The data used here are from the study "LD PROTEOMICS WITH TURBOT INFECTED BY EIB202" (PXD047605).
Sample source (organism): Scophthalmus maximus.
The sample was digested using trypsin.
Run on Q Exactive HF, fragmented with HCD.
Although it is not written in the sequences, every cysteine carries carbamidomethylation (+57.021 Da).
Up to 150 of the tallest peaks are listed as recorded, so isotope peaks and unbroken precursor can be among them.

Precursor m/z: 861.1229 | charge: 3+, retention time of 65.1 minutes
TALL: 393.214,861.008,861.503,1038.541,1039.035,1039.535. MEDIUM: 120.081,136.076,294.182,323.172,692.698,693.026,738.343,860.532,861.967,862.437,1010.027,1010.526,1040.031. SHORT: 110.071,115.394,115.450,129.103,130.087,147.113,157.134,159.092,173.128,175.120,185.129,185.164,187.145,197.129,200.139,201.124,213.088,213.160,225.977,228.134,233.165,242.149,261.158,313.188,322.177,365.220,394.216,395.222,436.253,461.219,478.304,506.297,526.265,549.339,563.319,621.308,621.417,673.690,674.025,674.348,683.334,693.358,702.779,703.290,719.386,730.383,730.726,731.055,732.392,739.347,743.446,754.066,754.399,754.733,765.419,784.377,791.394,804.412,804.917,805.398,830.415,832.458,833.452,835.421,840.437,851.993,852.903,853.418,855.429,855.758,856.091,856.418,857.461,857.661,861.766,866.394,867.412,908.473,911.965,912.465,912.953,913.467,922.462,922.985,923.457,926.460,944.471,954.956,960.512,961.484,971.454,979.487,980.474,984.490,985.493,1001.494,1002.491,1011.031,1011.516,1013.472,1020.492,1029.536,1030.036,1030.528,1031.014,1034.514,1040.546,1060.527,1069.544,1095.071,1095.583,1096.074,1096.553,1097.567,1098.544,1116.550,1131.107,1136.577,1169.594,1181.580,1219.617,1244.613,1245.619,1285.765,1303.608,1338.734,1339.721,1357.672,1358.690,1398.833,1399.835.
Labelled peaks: 110.071 [Imm-H], 136.076 [Imm-Y], 157.134 [IA-CO internal], 175.120 [y1], 185.129 [IA internal], 197.129 [PV internal], 213.088 [PD internal], 242.149 [IQ internal], 294.182 [a3], 322.177 [b3], 365.220 [a4], 393.214 [b4], 394.216 [b4 isotope], 395.222 [b4 2nd isotope], 478.304 [a5], 506.297 [b5], 526.265 [y4], 549.339 [PIAIGP internal], 563.319 [b6], 738.343 [y6], 739.347 [y6 isotope], 754.066 [y20^3], 754.399 [y20^3 isotope], 754.733 [y20^3 2nd isotope], 804.412 [y13^2], 804.917 [y13^2 isotope], 866.394 [y7], 911.965 [y15^2], 912.465 [y15^2 isotope], 961.484 [y16^2], 979.487 [y8], 1001.494 [y17-NH3^2], 1010.027 [y17^2], 1010.526 [y17^2 isotope], 1011.031 [y17^2 2nd isotope], 1029.536 [y18-H2O^2], 1030.036 [y18-NH3^2], 1038.541 [y18^2], 1039.035 [y18^2 isotope], 1039.535 [y18^2 2nd isotope], 1040.031 [y18^2 3rd isotope], 1095.071 [y19^2], 1098.544 [y9-H2O], 1116.550 [y9], 1244.613 [y10], 1245.619 [y10 isotope], 1357.672 [y11]
Interpretation: (pyro)-QPIAIGPVSQHIIQHLQPDTSYR
Estimated probability: 0.99
PTMs: cyclisation to pyroglutamate on the N-terminus; Chemical formula: C116H181N33O34; Backbone bonds with an ion: 15 of 22; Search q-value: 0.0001; Neutral mass: 2580.347 Da